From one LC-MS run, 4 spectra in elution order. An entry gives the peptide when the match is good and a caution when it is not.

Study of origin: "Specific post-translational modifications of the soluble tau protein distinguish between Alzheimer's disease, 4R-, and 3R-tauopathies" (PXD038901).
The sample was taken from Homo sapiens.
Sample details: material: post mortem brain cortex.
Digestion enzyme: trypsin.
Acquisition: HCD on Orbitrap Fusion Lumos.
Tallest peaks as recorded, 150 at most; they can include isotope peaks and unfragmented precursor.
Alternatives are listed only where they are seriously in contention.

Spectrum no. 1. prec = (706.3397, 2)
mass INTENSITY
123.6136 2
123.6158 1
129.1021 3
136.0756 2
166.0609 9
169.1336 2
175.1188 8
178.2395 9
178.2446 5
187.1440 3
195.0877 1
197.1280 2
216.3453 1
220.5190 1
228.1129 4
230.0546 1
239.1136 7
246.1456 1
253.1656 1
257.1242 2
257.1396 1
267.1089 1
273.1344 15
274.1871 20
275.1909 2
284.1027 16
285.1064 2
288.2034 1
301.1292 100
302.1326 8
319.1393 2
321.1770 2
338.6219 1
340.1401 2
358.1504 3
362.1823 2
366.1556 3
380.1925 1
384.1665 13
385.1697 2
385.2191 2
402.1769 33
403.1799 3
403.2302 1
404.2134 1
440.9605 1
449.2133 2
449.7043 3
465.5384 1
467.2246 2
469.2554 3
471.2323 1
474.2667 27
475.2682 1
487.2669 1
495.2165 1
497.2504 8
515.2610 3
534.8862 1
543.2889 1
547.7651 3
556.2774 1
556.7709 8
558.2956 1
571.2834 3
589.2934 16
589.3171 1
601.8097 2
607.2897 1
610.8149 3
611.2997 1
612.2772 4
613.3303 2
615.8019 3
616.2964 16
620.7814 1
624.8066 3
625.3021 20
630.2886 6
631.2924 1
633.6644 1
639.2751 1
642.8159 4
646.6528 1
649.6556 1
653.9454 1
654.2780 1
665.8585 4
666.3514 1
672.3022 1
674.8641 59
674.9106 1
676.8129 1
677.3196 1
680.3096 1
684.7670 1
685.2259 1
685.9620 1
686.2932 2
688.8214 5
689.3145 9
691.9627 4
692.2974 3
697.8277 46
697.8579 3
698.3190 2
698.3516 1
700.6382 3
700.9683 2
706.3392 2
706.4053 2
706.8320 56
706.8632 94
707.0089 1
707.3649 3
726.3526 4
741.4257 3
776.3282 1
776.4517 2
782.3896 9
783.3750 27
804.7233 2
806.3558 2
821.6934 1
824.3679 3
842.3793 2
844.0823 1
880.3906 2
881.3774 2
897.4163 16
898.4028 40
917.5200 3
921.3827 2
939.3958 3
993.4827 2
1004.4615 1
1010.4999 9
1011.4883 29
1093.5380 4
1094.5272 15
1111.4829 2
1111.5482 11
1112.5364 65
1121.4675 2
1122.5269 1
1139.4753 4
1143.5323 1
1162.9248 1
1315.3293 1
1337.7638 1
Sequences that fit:
* YHTINGHN[+0.9840]AEVR, 70%
* YHTIN[+0.9840]GHNAEVR, 25%
Too few site-determining ions to place the modification firmly.
Peak identities (top candidate):
136.0756 imm. Y
175.1188 y1
195.0877 int. GH
239.1136 int. HT
273.1344 a2
274.1871 y2
275.1909 y2+i
301.1292 b2
302.1326 b2+i
384.1665 b3-H2O
385.1697 b3-H2O+i
385.2191 y3-H2O
402.1769 b3
403.1799 b3+i
403.2302 y3
449.2133 y8^2
474.2667 y4
475.2682 y4+i
487.2669 a4
497.2504 b4-H2O
515.2610 b4
547.7651 y10-NH3^2
556.2774 y10^2
571.2834 y5-H2O
589.2934 y5
612.2772 b5-NH3
615.8019 y11-H2O^2
616.2964 y11-NH3^2
624.8066 y11^2
697.8277 p-NH3^2
706.3392 p^2
726.3526 y6
783.3750 y7
806.3558 b7-NH3
880.3906 y8-NH3
897.4163 y8
921.3827 b8-NH3
993.4827 y9-NH3
1010.4999 y9
1093.5380 y10-H2O
1094.5272 y10-NH3
1111.5482 y10
1121.4675 b10-NH3

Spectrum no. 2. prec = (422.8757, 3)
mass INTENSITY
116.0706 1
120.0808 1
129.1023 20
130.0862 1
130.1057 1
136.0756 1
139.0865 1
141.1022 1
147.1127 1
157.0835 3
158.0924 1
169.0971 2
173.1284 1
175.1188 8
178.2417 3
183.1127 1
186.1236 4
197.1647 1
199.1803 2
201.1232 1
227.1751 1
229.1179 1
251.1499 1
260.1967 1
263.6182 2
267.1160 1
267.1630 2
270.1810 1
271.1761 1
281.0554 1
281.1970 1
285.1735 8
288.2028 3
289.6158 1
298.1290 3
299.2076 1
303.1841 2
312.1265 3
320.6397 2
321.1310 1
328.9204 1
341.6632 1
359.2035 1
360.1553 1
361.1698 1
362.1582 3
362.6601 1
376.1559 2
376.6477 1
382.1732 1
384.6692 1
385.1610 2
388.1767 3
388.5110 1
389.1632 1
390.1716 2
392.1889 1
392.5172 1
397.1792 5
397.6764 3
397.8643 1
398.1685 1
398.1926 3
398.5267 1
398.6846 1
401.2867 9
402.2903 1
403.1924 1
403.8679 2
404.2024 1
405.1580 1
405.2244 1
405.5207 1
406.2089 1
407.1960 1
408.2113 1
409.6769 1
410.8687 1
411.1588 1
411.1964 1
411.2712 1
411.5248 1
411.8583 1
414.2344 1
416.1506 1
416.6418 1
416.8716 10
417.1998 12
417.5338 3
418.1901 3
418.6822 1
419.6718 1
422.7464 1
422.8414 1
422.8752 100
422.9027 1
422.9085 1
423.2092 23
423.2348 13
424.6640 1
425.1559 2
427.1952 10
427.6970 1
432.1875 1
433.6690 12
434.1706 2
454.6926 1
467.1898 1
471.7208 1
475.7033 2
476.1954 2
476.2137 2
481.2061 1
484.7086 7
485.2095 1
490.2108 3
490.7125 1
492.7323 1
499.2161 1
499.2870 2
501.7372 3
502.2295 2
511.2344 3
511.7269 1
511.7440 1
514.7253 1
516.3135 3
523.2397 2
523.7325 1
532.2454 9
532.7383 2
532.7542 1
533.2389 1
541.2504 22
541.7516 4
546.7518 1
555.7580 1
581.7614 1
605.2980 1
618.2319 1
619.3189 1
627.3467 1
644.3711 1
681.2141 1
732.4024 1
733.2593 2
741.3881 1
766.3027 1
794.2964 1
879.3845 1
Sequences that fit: no confident match

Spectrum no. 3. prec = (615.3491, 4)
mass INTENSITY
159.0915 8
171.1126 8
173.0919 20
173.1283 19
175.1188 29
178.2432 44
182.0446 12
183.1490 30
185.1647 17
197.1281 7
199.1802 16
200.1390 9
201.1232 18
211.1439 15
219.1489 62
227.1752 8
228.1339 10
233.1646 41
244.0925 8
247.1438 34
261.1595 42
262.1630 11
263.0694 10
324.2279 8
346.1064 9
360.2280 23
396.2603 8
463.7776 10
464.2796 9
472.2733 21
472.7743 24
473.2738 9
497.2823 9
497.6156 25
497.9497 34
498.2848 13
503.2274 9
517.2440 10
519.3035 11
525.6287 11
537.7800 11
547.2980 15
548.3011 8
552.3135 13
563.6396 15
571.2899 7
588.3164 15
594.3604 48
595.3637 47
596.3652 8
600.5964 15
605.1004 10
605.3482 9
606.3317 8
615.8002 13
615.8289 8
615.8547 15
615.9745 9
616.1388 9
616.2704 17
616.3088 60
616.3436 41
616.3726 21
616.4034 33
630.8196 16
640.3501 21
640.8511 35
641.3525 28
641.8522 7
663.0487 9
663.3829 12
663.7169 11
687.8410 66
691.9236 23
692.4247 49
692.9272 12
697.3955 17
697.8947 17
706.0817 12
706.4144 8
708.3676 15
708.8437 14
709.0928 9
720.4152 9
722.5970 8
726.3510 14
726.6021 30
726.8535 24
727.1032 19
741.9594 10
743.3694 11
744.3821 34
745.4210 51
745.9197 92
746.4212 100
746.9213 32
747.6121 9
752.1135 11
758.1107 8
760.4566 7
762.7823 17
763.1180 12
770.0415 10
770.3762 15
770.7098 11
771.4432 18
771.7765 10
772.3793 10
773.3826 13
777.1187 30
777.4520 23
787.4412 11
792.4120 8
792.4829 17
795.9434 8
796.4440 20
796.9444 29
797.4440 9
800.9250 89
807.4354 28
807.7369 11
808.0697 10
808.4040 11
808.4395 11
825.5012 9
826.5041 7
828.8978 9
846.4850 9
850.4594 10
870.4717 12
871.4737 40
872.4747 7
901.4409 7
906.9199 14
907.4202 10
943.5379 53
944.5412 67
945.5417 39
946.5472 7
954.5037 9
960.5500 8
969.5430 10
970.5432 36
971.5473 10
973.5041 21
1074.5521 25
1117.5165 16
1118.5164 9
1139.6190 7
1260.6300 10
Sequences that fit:
* [+43.0058]-MGLKGPLKTPIAAGHPSMNLLLR, 20%
* MGLKGPLK[+43.0058]TPIAAGHPSMNLLLR, 10%
* MGLK[+43.0058]GPLKTPIAAGHPSMNLLLR, 10%
* none of these, 60%
Too few site-determining ions to place the modification firmly.
Peak identities (top candidate):
175.1188 y1
472.2733 y8^2
472.7743 y8^2+i
473.2738 y8^2+2i
497.2823 y14^3
640.3501 y12^2
745.4210 y14^2
745.9197 y14^2+i
746.4212 y14^2+2i
746.9213 y14^2+3i
795.9434 y15^2
846.4850 y7
943.5379 y8

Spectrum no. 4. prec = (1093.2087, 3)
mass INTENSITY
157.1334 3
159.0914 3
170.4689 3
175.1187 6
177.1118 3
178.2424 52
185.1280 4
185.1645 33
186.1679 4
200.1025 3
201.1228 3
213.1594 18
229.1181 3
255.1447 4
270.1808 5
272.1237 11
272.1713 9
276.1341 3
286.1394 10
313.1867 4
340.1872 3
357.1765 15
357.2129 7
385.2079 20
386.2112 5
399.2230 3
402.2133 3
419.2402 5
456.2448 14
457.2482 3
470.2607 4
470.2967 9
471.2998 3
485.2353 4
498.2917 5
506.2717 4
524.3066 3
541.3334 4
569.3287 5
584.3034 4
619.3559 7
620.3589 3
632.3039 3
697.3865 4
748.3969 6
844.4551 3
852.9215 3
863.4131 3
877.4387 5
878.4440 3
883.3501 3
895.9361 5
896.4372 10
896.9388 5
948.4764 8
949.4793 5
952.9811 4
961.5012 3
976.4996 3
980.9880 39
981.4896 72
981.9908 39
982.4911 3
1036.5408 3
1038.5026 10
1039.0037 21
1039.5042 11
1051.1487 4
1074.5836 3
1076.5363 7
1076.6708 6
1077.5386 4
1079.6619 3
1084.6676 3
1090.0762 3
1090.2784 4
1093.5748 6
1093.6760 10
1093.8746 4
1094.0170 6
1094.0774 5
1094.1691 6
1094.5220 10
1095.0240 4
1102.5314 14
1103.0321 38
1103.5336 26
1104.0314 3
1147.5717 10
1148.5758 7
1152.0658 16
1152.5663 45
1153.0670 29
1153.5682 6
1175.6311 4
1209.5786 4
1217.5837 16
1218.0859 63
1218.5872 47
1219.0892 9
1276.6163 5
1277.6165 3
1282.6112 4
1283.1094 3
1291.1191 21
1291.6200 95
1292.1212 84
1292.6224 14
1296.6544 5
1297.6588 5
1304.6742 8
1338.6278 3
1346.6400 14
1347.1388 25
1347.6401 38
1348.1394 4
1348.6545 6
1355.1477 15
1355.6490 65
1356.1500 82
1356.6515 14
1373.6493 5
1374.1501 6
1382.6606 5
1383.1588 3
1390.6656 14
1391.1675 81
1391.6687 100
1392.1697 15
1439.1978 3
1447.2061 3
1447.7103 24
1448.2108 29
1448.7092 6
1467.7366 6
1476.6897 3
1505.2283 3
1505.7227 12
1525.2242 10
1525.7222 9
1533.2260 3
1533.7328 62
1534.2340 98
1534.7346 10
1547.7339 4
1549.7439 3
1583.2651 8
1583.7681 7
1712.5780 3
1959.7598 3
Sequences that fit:
* IVGDLAQFMVQN[+0.9840]GLSRAEAEAQAEELSFPR, 90%
Peak identities:
175.1187 y1
185.1645 a2
186.1679 a2+i
213.1594 b2
255.1447 y2-NH3
270.1808 b3
272.1237 int. VGD
272.1713 y2
286.1394 int. GDL
313.1867 int. LAQ
357.1765 int. GDLA
357.2129 a4
385.2079 b4
386.2112 b4+i
402.2133 y3-NH3
419.2402 y3
470.2967 a5
471.2998 a5+i
498.2917 b5
506.2717 y4
541.3334 a6
569.3287 b6
619.3559 y5
620.3589 y5+i
697.3865 b7
748.3969 y6
844.4551 b8
877.4387 y7
878.4440 y7+i
895.9361 y16^2
896.4372 y16^2+i
896.9388 y16^2+2i
948.4764 y8
949.4793 y8+i
980.9880 y18^2
981.4896 y18^2+i
981.9908 y18^2+2i
982.4911 y18^2+3i
1038.5026 y19^2
1039.0037 y19^2+i
1039.5042 y19^2+2i
1076.5363 y9
1077.5386 y9+i
1102.5314 y20^2
1147.5717 y10
1148.5758 y10+i
1152.0658 y21^2
1217.5837 y22^2
1276.6163 y11
1277.6165 y11+i
1282.6112 y23-NH3^2
1283.1094 y23-NH3^2+i
1291.1191 y23^2
1346.6400 y24-NH3^2
1347.1388 y24-NH3^2+i
1347.6401 y24-NH3^2+2i
1348.1394 y24-NH3^2+3i
1355.1477 y24^2
1390.6656 y25^2
1447.2061 y26^2
1476.6897 y13
1533.2260 y28^2
1547.7339 y14